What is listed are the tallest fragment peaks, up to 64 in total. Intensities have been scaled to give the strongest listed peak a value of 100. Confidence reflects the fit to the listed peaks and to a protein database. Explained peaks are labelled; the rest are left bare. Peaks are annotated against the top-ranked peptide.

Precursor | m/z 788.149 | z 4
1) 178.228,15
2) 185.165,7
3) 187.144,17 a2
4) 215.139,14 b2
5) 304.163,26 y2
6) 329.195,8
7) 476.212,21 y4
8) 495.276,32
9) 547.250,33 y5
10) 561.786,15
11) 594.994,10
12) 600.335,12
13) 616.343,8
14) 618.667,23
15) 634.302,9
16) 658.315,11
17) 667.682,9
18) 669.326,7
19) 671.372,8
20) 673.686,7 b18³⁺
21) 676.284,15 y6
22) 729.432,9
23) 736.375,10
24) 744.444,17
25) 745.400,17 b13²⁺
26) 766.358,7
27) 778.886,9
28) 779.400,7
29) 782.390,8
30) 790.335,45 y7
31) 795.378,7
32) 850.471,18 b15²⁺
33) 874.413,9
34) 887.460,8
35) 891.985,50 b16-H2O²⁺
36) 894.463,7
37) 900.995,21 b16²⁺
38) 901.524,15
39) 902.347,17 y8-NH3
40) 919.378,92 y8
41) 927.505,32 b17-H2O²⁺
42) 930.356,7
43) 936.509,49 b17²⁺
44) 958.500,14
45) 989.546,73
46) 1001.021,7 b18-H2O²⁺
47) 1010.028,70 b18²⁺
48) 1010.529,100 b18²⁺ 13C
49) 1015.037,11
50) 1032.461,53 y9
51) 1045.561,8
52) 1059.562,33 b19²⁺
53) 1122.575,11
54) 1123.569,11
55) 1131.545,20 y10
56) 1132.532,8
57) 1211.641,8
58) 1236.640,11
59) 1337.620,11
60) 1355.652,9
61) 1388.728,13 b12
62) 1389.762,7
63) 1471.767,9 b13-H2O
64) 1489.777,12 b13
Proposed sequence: TILQMSLDHHIVTPLTAM(ox)VIENEAGDER [99%]
Formula: C134H221N37O46S2 | Calculated monoisotopic mass: 3148.5533 Da | Explained intensity: 62% | Bond coverage: 14 of 27

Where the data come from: Protein cleavage by trypsin. The spectra come from Orbitrap Fusion Lumos, and fragmentation was by HCD.